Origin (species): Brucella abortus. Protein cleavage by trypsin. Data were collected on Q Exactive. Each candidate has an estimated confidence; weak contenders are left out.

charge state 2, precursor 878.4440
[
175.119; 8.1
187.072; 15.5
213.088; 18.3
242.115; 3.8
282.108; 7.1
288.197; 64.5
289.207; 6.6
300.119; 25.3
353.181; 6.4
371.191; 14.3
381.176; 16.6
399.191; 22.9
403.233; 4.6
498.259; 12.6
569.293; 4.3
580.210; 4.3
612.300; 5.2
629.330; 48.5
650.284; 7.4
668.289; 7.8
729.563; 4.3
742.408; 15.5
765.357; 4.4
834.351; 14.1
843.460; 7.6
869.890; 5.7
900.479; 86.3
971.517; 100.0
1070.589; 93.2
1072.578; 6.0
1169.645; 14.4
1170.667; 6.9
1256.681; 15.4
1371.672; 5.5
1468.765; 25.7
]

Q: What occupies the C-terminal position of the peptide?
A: R = arginine.

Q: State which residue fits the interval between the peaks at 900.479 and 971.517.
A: Difference 71.038, in line with alanine (A) (residue mass 71.037).

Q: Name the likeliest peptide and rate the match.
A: DATPDSVVAGTLPEDLR
Estimated confidence: confident, 99%

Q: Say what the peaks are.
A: y9 at 971.517, y10 at 1070.589, y8 at 900.479, y2 at 288.197, y5 at 629.330, y14 at 1468.765, int(PDS) at 300.119, int(PDSV) at 399.191, int(PD) at 213.088, b2 at 187.072, y6 at 742.408, y12 at 1256.681, y11 at 1169.645, int(PDSVV) at 498.259, y1 at 175.119, b7-H2O at 668.289, y7 at 843.460, int(PDS-H2O) at 282.108, y5-NH3 at 612.300, y3 at 403.233, int(PDSVVA) at 569.293

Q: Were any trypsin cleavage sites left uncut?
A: Missed sites: 0.

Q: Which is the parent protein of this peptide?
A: Hypothetical polysaccharide accessory transport protein (BruAb2_0100, Q579Y3), residues 382 to 398.

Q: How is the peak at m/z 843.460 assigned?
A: The ion at m/z 843.460 is y7, corresponding to the last 7 residues (TLPEDLR), charge 1+.